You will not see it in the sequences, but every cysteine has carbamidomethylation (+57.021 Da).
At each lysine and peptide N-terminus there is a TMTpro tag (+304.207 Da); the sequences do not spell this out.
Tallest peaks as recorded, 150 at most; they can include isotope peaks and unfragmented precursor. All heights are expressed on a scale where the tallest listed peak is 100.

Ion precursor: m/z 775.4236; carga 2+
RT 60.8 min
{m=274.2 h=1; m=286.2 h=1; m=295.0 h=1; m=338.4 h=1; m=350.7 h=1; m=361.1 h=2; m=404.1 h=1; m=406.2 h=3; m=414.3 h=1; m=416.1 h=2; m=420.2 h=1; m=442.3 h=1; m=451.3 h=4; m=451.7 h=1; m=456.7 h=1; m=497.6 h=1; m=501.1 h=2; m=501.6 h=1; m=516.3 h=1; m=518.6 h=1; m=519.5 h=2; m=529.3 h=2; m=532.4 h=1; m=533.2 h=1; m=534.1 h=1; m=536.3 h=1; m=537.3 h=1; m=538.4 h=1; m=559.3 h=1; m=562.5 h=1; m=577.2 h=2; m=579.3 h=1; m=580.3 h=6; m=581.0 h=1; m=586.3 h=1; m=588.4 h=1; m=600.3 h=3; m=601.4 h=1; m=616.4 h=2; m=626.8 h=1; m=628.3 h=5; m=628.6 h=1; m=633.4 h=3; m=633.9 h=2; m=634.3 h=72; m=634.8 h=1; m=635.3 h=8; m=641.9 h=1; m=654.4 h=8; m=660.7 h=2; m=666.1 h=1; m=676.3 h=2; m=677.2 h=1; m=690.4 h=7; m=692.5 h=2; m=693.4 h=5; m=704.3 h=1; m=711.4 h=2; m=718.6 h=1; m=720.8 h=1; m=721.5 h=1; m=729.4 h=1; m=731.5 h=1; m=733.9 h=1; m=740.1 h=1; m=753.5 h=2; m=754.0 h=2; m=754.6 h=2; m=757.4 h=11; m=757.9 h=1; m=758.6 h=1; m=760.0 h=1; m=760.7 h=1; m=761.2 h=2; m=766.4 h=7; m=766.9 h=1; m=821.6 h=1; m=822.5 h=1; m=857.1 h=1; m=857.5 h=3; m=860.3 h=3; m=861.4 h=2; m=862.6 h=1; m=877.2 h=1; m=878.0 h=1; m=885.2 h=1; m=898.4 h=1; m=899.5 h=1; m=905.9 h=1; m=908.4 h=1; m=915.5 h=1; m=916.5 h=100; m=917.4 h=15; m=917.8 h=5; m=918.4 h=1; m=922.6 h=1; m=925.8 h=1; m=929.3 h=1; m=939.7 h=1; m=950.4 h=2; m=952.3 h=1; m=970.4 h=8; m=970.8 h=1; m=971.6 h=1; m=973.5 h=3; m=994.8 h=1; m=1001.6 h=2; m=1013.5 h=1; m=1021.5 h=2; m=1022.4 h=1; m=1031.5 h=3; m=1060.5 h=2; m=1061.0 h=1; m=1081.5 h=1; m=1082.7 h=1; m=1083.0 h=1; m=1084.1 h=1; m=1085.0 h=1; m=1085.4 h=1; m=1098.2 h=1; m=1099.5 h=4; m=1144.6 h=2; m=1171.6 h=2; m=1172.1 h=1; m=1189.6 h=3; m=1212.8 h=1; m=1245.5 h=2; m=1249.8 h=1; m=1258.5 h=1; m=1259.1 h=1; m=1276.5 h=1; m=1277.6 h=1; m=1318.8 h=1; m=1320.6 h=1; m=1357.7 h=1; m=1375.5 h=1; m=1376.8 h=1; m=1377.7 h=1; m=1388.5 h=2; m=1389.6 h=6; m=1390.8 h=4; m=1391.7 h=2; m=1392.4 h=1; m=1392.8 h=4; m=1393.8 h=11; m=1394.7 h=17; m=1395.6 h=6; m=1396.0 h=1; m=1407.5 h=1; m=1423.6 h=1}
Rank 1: TLDPELSESVR - confident
Chemical formula: C60[13C]7H113N15[15N]2O24 | Theoretical neutral mass: 1548.8320 Da | Organism: Streptomyces formicae | Neutral mass: 1548.833 Da | Residues whose order the peaks leave open: P4-E5, S7-E8, S9-R11
Fragment matches:
690.4  y6
916.5  y8
1031.5  y9
406.2  b1
519.5  b2
634.3  b3
860.3  b5
973.5  b6
1189.6  b8
1171.6  b8-H2O
766.4  parent-H2O++
861.4  b5 13C
917.4  y8 13C

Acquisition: The analysed material came from Streptomyces formicae. Conditions of this sample: material: whole-cell biomass; medium: SFM agar; time: 5 days growth. The peptides come from proteins digested with trypsin. Mass spectrometer Orbitrap Eclipse, fragmentation CID. MS2 resolution: low (0.5 m/z tolerance).